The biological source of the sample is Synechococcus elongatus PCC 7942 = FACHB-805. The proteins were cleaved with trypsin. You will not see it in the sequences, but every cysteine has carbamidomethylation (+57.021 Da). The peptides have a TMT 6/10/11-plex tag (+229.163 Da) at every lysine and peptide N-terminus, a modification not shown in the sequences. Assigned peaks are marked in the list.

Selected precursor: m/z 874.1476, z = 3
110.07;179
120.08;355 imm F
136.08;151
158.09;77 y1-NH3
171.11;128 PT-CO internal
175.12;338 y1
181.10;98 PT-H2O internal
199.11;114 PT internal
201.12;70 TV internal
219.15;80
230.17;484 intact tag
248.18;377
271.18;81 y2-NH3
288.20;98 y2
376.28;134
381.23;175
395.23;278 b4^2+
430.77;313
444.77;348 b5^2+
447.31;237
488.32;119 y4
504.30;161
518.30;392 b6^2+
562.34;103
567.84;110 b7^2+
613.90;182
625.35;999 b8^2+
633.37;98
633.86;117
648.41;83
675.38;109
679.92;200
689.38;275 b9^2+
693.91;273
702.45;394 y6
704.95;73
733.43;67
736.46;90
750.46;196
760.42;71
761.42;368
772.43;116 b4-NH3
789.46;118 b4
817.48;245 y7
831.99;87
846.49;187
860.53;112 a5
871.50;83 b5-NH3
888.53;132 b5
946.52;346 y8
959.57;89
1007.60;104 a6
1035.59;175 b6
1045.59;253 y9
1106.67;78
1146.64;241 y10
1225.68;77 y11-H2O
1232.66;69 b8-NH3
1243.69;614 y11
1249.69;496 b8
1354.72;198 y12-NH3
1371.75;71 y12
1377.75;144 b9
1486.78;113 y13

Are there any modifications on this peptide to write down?
The answer is no.

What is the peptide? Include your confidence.
RFQQVFVDQPTVEDTISILR (high)

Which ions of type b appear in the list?
b4, b5, b6, b7, b8 and b9.

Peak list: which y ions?
y1, y2, y4, y6, y7, y8, y9, y10, y11, y12 and y13.

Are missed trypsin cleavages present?
1 (after R1).